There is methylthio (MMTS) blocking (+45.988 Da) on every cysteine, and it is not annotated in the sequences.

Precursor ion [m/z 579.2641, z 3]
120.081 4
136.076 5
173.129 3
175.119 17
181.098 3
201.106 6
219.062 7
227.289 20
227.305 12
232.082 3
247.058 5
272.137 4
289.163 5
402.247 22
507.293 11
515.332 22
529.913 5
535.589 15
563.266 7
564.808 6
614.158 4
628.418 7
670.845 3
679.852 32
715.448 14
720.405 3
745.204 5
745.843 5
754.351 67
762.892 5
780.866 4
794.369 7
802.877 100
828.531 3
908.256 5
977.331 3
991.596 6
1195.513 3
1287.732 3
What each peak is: 175.119 is y_1 +R | 289.163 is y_2 +N | 402.247 is y_3 +L | 515.332 is y_4 +I | 628.418 is y_5 +L | 715.448 is y_6 +S | 828.531 is y_7 +L | 991.596 is y_8 +Y | 564.808 is y_9++ +D[Cation:Na] | 679.852 is y_11++ +TE | 754.351 is y_12++ +C | 802.877 is y_13++ +P | 535.589 is y_13+++ | 745.204 is b_6 | 908.256 is b_7 +Y | 272.137 is y_2-NH3 | 670.845 is y_11-H2O++ | 745.843 is y_12-NH3++ | 794.369 is y_13-NH3++ | 201.106 is a_2 | 219.062 is internal-PC-CO | 247.058 is internal-PC | 614.158 is internal-PCTED[Cation:Na] | 136.076 is imm. Y
Best match: MPCTEDYLSLILNR, carrying a sodium ion in place of a proton (+21.982 Da) at an undetermined site, good, 90%
Protein: Albumin (ALB, P02769)
Residues: 469-482

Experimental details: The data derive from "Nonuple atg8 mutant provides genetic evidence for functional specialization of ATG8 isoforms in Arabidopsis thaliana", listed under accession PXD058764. Organism of origin: Arabidopsis thaliana. The sample: strain: Col-0; material: seedlings, 7-day-old; extract: streptavidin pull-down of biotinylated proteins, on-bead trypsin digest. The digestion used trypsin. Spectra from Orbitrap Exploris 480, fragmentation method HCD.